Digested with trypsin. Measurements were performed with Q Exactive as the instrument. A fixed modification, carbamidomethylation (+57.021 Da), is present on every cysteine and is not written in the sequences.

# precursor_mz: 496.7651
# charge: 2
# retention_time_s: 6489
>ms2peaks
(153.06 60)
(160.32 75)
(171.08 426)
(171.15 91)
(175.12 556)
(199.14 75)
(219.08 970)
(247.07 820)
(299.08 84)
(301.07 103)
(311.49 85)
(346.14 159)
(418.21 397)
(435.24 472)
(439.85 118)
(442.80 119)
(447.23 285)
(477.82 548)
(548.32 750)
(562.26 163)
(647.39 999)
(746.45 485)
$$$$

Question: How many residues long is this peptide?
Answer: Residues: 8.

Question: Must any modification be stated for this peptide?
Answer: No, none.

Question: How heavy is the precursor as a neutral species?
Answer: 991.516 Da; that is (m/z − 1.00728) times 2.

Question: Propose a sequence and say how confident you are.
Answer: DMVVLPYR, probability 99%

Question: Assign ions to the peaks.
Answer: {"y1": 175.12, "y3": 435.24, "y4": 548.32, "y5": 647.39, "y6": 746.45, "b2": 247.07, "b3": 346.14, "y3-NH3": 418.21, "a2": 219.08, "int(VV-CO)": 171.15, "int(VV)": 199.14}

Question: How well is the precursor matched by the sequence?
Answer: Compared with the calculated m/z (496.7653), the error amounts to -0.4 ppm.

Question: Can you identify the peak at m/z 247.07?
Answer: Identity of m/z 247.07: b2 - the first 2 residues (DM), charge 1+.